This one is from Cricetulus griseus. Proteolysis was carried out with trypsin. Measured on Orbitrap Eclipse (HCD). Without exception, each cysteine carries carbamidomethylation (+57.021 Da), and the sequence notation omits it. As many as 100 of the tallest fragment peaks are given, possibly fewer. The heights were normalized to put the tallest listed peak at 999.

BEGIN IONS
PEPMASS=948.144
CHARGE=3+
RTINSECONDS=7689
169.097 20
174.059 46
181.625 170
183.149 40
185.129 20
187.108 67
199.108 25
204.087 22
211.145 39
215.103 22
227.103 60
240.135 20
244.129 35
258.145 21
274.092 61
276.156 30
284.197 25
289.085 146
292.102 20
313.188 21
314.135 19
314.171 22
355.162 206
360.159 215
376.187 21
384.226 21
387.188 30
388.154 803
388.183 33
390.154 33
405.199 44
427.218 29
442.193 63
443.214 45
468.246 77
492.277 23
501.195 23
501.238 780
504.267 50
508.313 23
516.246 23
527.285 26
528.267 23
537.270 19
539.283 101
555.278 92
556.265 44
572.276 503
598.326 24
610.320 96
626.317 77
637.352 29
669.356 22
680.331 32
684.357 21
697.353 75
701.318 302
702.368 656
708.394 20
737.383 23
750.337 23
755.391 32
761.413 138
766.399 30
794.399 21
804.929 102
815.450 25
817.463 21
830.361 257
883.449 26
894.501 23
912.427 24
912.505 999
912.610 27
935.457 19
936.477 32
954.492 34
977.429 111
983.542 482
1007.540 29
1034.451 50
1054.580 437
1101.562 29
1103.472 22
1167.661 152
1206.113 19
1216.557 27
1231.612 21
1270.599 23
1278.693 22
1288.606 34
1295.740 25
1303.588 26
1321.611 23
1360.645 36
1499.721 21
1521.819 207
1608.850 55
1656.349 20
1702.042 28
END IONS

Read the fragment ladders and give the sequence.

The 3+ precursor ion, m/z 948.144, has neutral mass 2841.410 Da.

y series read C-terminus first; origin at water plus a proton (19.018):
y2 276.156: +257.138 = maybe E + K, or R + T; order not shown
y3 405.199: +129.043 = E
y4 504.267: +99.068 = V
y6 702.368: +198.101 = maybe P + T; order not shown
y7 815.450: +113.082 = L/I
y8 912.505: +97.055 = P
y9 983.542: +71.037 = A
y10 1054.580: +71.038 = A
y11 1167.661: +113.081 = L/I
y ion 1521.819: +354.158 = an unassigned stretch
y ion 1608.850: +87.031 = S
Last y ion to MH+: 1233.57 = an unassigned stretch

Beginning at a proton (1.007), read the b ions from the N-terminus:
b1 174.059: +173.052 = M with the terminal +42.01
b2 289.085: +115.026 = D
b3 388.154: +99.069 = V
b4 501.238: +113.084 = L/I
b5 572.276: +71.038 = A
b6 701.318: +129.042 = E
b7 830.361: +129.043 = E
b8 977.429: +147.068 = F
b9 1034.451: +57.022 = G
b ion 1321.611: +287.160 = maybe M + R; order not shown

Between the cleavages of b 1034.451 and y 1608.850, by the precursor mass: 200.12 = maybe L/I + S, or T + V; order not shown

Reading, N- to C-terminus: [Acetyl]-MDVLAEEFG<200.12>S<354.158>LAAPL<198.101>VE<257.138> (unresolved stretches are given as masses). L is written for L/I.

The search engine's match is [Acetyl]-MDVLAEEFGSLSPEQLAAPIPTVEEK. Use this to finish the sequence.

The gap of 200.12 is SL, calculated 200.116.
The gap of 354.158 is PEQ, calculated 354.154.
The gap of 198.101 is PT, calculated 198.100.
The gap of 257.138 is EK, calculated 257.138.
Total: 2841.399 Da calculated, 2841.410 Da from the precursor.

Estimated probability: 99%
Ion assignments:
912.505 y_8+
388.154 b_3+
501.238 b_4+
702.368 y_6+
572.276 b_5+
983.542 y_9+
1054.580 y_10+
701.318 b_6+
830.361 b_7+
360.159 a_3+
1521.819 y_14+
355.162 internal PEQ
1167.661 y_11+
289.085 b_2+
761.413 y_14++
977.429 b_8+
804.929 y_15++
539.283 internal PEQLA
610.320 internal PEQLAA
468.246 internal PEQL
187.108 internal DV-CO
442.193 internal SPEQ
227.103 internal PE
1608.850 y_15+
504.267 y_4+
1034.451 b_9+
174.059 b_1+
443.214 internal LAEE
405.199 y_3+
556.265 internal PTVEE
183.149 internal PI-CO
211.145 internal PI
387.188 y_3-H2O+
276.156 y_2+
427.218 internal LSPE
637.352 internal PIPTVE
1216.557 b_11-H2O+
1303.588 b_12-H2O+
199.108 internal PT
284.197 internal VLA
815.450 y_7+
894.501 y_8-H2O+
1321.611 b_12+
492.277 y_9++
508.313 internal PIPTV
1278.693 y_12-NH3+
314.171 internal LAE
1103.472 b_10-H2O+
215.103 internal DV
384.226 internal QLAA
313.188 internal QLA
684.357 y_6-H2O+
258.145 y_2-H2O+
169.097 internal AP
240.135 internal AAP
185.129 internal LA
314.135 internal SPE